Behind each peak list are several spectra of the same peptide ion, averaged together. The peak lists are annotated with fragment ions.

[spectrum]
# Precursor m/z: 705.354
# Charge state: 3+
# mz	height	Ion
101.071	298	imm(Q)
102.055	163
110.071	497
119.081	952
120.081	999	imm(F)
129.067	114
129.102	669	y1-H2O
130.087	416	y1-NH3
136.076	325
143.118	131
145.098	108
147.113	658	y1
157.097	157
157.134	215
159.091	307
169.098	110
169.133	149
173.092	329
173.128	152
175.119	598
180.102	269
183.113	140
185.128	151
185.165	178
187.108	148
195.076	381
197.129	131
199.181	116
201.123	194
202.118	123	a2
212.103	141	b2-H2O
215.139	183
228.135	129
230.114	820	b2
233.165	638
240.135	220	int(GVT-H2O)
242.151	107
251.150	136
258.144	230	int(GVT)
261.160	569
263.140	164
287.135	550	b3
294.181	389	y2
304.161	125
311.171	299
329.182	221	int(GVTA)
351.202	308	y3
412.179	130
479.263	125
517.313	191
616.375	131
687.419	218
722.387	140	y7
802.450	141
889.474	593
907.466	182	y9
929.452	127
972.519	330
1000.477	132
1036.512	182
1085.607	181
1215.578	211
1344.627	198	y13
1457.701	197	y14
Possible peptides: {"TQGVTAVIENTAGQGSNLGFK with a sodium ion in place of a proton (+21.982 Da) (unlocalised)": "90%"}
Organism: Escherichia coli

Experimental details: The sample was obtained from Escherichia coli. The technique used to fragment the peptides was HCD.